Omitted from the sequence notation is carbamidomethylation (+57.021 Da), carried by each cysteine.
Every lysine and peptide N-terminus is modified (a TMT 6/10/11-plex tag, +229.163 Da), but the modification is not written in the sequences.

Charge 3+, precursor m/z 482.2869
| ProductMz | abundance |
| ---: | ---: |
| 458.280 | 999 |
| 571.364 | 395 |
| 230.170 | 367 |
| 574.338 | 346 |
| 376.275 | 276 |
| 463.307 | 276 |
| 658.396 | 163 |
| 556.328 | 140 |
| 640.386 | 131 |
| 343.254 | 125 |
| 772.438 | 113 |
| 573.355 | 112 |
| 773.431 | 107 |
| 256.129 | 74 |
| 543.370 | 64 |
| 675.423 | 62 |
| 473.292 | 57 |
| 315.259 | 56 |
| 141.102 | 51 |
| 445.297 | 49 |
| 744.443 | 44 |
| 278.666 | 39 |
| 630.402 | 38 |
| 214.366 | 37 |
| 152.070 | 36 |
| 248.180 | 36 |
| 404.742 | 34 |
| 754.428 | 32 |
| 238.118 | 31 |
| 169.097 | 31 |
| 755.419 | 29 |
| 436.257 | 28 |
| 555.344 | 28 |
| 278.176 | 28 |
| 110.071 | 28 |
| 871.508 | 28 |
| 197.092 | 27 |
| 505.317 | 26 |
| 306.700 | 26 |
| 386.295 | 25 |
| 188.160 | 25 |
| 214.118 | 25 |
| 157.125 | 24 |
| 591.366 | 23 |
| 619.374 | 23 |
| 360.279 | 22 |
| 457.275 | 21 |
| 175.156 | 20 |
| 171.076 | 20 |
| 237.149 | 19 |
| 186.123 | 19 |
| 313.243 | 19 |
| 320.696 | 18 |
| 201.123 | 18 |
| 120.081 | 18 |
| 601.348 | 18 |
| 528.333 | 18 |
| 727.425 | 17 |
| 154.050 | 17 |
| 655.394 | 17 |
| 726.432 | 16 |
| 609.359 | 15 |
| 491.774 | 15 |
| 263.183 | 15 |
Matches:
1) LDLSNVQ[-17.0265]SK 0.75
2) something unlisted 0.25
Precursor neutral mass: 1443.839 Da
Peak labels:
m/z 186.123: int NV-CO
m/z 201.123: int LS
m/z 214.118: int NV
m/z 230.170: intact tag
m/z 278.666: y3-H2O++
m/z 315.259: a1
m/z 343.254: b1
m/z 376.275: y1
m/z 445.297: y2-H2O
m/z 458.280: b2
m/z 463.307: y2
m/z 543.370: a3
m/z 556.328: y3-H2O
m/z 571.364: b3
m/z 574.338: y3
m/z 630.402: a4
m/z 640.386: b4-H2O
m/z 655.394: y4-H2O
m/z 658.396: b4
m/z 744.443: a5
m/z 754.428: b5-H2O
m/z 755.419: b5-NH3
m/z 772.438: b5
m/z 871.508: b6

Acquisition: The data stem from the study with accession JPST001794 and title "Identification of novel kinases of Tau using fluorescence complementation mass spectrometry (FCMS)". The sample is from Homo sapiens. Protein digestion was performed with trypsin.